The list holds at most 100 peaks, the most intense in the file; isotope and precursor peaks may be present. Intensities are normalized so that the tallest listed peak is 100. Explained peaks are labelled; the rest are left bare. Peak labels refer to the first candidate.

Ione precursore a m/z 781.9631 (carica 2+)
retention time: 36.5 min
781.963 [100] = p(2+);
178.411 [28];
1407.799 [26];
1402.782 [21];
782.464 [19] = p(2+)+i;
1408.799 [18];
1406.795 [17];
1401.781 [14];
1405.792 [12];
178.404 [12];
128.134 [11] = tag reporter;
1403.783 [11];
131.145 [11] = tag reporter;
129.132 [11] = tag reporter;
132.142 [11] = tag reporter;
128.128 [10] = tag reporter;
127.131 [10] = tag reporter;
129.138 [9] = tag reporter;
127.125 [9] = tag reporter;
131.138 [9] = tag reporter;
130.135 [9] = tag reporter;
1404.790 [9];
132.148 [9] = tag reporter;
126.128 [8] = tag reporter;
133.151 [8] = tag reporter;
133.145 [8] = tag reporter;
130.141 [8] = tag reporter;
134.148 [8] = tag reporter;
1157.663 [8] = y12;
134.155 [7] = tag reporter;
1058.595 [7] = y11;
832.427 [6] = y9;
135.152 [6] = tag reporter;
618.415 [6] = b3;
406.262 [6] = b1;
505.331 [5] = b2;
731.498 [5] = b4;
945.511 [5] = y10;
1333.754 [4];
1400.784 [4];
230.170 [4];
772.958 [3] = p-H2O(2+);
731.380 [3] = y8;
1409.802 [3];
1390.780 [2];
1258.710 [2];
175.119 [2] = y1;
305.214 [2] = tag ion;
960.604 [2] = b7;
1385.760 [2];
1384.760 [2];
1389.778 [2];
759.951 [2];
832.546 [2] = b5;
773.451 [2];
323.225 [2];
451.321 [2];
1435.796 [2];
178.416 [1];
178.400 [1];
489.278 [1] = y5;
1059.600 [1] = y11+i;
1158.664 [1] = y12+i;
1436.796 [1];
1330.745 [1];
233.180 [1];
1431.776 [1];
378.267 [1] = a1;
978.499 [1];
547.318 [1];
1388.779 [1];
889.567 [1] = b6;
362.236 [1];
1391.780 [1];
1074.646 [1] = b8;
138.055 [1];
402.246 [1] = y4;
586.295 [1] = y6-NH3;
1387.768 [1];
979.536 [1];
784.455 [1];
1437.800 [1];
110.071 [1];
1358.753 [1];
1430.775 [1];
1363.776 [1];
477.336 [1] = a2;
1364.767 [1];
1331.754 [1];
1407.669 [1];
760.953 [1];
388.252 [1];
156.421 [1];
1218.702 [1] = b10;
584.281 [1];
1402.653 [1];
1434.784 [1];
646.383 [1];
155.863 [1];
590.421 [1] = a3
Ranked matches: {"[TMTpro]-TVLITGANSGLGR": "almost certain, 99%"}
Elemental formula: C61[13C]7H120N18[15N]2O21 | Calculated mass: 1561.9112 Da | Precursor error: +0.3 ppm | Bonds covered: 11 of 12 | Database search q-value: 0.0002 | Protein: Retinol dehydrogenase 14 (RDH14, Q9HBH5) | Measured neutral mass: 1561.912 Da

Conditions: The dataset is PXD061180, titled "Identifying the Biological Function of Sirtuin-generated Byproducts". Source species: Homo sapiens. Conditions of this sample: strain: HCT116; material: cell lysate; extract: soluble fraction after 48-58 °C heat gradient; multiplexed treatments: water control, O-acetyl-ADP-ribose, ADP-ribose, nicotinamide, NAD, AMP (1 mM each). The protease here was trypsin. MS2 spectra: HCD, acquired on Orbitrap Fusion Lumos.